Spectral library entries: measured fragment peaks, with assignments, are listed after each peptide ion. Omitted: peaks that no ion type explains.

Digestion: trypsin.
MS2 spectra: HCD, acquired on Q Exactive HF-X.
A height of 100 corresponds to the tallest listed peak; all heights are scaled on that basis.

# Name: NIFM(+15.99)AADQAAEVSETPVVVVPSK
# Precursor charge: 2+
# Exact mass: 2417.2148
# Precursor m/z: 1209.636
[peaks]
120.083=4 <imm(F)>
129.104=3 <y1-H2O+>
147.115=7 <y1+>
200.142=8 <a2+>
228.137=8 <b2+>
234.148=7 <y2+>
295.115=9 <internal-FM(+15.99)>
296.202=5 <internal-PVV>
313.193=5 <y3-H2O+>
331.202=100 <y3+>
366.153=7 <internal-FM(+15.99)A>
375.208=15 <b3+>
395.271=7 <internal-PVVV>
405.148=5 <internal-M(+15.99)AAD>
430.272=45 <y4+>
437.193=5 <internal-FM(+15.99)AA>
494.340=8 <internal-PVVVV>
522.245=14 <b4+>
529.345=17 <y5+>
565.289=4 <a5+>
576.253=4 <b5-NH3+>
593.284=13 <b5+>
628.412=11 <y6+>
647.292=5 <b6-NH3+>
664.321=13 <b6+>
712.403=4 <y14-NH3++>
779.350=8 <b7+>
824.535=26 <y8+>
890.387=4 <b8-NH3+>
907.409=9 <b8+>
914.450=4 <b9-CH4SO+>
925.585=11 <y9+>
960.438=4 <b9-H2O+>
961.424=6 <b9-NH3+>
978.448=17 <b9+>
1032.458=4 <b10-NH3+>
1049.489=9 <b10+>
1054.631=7 <y10+>
1141.662=33 <y11+>
1178.529=9 <b11+>
1240.730=18 <y12+>
1277.599=10 <b12+>
1369.779=16 <y13+>
1440.813=23 <y14+>
1511.851=14 <y15+>
1639.917=5 <y16+>
1754.946=7 <y17+>
Est. probability: 99%

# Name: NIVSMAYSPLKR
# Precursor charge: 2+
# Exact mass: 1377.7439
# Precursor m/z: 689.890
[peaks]
104.055=3 <imm(M)>
136.078=2 <imm(Y)>
175.122=12 <y1+>
187.111=4 <internal-VS>
200.142=100 <a2+>
228.138=81 <b2+>
290.122=1 <internal-SMA>
299.214=1 <a3+>
303.220=1 <y2+>
309.196=2 <b3-H2O+>
310.181=2 <b3-NH3+>
327.207=26 <b3+>
339.245=2 <internal-PLK>
389.192=3 <internal-VSMA>
396.231=8 <b4-H2O+>
414.239=8 <b4+>
417.752=1 <y7++>
483.272=5 <y8++>
513.359=10 <y4+>
526.788=11 <y9++>
576.325=22 <y10++>
599.299=2 <b6-NH3+>
600.391=19 <y5+>
616.324=3 <b6+>
632.865=2 <y11++>
680.883=1 <parent-H2O++>
681.380=4 <parent-NH3++>
681.875=4 <parent-NH3++ iso1>
763.456=29 <y6+>
834.495=37 <y7+>
965.536=20 <y8+>
1052.570=75 <y9+>
1133.636=2 <y10-H2O+>
1134.617=2 <y10-NH3+>
1151.640=51 <y10+>
Est. probability: 99%

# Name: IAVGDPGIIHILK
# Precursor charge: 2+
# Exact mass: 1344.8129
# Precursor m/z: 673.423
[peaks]
129.104=33 <y1-H2O+>
130.088=23 <y1-NH3+>
147.115=68 <y1+>
157.136=43 <a2+>
185.131=100 <b2+>
260.201=37 <y2+>
272.127=27 <internal-VGD>
343.165=24 <internal-AVGD>
369.182=50 <internal-VGDP>
373.286=37 <y3+>
445.801=43 <y8++>
456.256=17 <b5+>
510.347=21 <y4+>
623.433=15 <y5+>
631.402=18 <internal-PGIIHI>
873.565=19 <y8-NH3+>
890.593=97 <y8+>
1045.612=52 <y10-NH3+>
1062.644=35 <y10+>
Est. probability: 99%

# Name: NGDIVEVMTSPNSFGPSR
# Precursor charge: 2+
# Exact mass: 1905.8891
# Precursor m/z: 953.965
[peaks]
120.083=13 <imm(F)>
172.074=42 <b2+>
175.121=9 <y1+>
201.126=11 <internal-DI-CO>
229.121=12 <internal-DI>
286.144=10 <internal-GDI>
287.103=96 <b3+>
372.193=18 <a4+>
383.158=10 <b4-NH3+>
386.172=11 <internal-SPNS>
400.188=54 <b4+>
416.231=21 <y4+>
482.230=13 <b5-NH3+>
499.259=20 <b5+>
611.277=16 <b6-NH3+>
628.305=25 <b6+>
727.376=18 <b7+>
861.434=68 <y8+>
948.467=61 <y9+>
1049.516=71 <y10+>
1180.558=100 <y11+>
1279.630=51 <y12+>
1408.671=56 <y13+>
1507.745=33 <y14+>
Est. probability: 99%

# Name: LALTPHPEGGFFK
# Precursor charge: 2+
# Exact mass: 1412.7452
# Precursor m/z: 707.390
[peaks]
110.073=7 <imm(H)>
120.083=31 <imm(F)>
129.104=16 <y1-H2O+>
130.088=12 <y1-NH3+>
147.115=23 <y1+>
157.136=22 <a2+>
185.131=58 <b2+>
187.147=8 <internal-LT-CO>
197.132=4 <internal-LT-H2O>
207.127=10 <internal-PH-CO>
215.142=20 <internal-LT>
235.122=37 <internal-PH>
268.169=7 <internal-ALT-H2O>
286.180=13 <internal-ALT>
294.185=11 <y2+>
298.217=32 <b3+>
371.271=4 <a4+>
381.254=10 <b4-H2O+>
399.266=22 <b4+>
459.733=23 <y8++>
508.260=34 <y9++>
555.299=8 <y5+>
558.786=16 <y10++>
605.386=4 <a6+>
606.319=7 <y11-H2O++>
615.327=9 <y11++>
633.380=8 <b6+>
635.291=4 <internal-PEGGFF>
641.842=4 <y12-H2O++>
650.847=12 <y12++>
684.342=4 <y6+>
698.384=18 <parent-H2O++>
781.398=92 <y7+>
900.443=4 <y8-H2O+>
918.457=16 <y8+>
997.496=4 <y9-H2O+>
1015.513=100 <y9+>
1116.561=16 <y10+>
1120.590=9 <b11+>
1229.649=8 <y11+>
1267.674=5 <b12+>
Est. probability: 99%